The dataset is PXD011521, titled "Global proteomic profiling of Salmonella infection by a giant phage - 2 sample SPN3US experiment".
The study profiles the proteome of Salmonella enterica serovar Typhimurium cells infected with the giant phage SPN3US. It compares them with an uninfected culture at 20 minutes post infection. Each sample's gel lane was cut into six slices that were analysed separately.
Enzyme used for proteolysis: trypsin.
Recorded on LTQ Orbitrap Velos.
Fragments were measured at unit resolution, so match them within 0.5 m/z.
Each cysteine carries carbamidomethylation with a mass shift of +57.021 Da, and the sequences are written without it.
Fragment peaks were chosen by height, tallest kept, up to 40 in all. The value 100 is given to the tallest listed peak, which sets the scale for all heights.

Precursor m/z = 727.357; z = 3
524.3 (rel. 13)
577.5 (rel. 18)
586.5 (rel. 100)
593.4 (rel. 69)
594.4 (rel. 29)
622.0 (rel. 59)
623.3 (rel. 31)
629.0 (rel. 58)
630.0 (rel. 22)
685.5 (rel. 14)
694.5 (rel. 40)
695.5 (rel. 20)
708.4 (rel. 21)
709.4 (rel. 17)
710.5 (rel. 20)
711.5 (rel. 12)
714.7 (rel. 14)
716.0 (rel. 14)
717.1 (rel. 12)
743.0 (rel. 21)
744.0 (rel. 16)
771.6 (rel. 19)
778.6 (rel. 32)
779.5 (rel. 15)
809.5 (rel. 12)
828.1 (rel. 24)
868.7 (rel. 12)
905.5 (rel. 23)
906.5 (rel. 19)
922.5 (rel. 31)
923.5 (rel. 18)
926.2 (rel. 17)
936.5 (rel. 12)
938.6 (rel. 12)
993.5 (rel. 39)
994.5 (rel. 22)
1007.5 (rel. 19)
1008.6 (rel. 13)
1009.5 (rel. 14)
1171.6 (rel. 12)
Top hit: VDLPVVADIAPEQDDSVEP[+15.9949]R, 15%; alternatively VDLPVVADIAP[+15.9949]EQDDSVEPR, 15%
Same sequence; the site is what is uncertain.
Observed mass: 2179.049 Da
Annotation (top candidate): {"b5": 524.3, "b6": 623.3, "b7": 694.5, "b7 iso1": 695.5, "b8": 809.5, "b9": 922.5, "b9 iso1": 923.5, "b10": 993.5, "b10 iso1": 994.5}